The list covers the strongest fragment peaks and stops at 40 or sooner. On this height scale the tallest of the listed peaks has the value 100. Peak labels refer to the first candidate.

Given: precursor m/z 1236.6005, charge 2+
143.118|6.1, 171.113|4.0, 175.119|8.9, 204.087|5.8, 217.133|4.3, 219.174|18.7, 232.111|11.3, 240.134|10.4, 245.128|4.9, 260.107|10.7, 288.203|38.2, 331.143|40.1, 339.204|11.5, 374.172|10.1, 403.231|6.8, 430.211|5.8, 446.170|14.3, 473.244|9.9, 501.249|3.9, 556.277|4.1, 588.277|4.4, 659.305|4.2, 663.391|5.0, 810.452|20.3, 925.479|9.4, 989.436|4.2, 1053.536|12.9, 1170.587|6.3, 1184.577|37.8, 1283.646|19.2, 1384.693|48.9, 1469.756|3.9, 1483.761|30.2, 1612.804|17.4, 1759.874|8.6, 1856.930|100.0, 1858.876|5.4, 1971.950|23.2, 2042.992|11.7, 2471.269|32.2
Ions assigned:
y1	175.119
y2	288.203
y3	403.231
y6	810.452
y7	925.479
y8	1053.536
y9	1184.577
y10	1283.646
y11	1384.693
y12	1483.761
y13	1612.804
y14	1759.874
y15	1856.930
y16	1971.950
y17	2042.992
b2	171.113
b3	331.143
b4	430.211
b5	501.249
b9	989.436
a2	143.118
internal PF-CO	217.133
internal C[Carbamidomethyl]V-CO	232.111
internal PF	245.128
internal C[Carbamidomethyl]V	260.107
internal PFE	374.172
internal C[Carbamidomethyl]VAD	446.170
Match: GIC[Carbamidomethyl]VADPFEVTVMQDFFIDLR - 99%
Monoisotopic mass: 2471.1865 Da | Intensity explained: 81% | Protein's organism: Homo sapiens | Residues the ladder does not order: G1-I2, F16-I18

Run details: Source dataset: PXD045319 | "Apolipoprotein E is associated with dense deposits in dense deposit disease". The material is from Homo sapiens. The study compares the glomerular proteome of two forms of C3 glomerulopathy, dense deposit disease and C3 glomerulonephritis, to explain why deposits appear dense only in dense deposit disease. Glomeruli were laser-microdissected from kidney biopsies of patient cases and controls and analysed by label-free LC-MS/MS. Experimental condition: material: laser-microdissected glomeruli (FFPE kidney biopsy); clinical group: dense deposit disease. The digest was prepared with trypsin.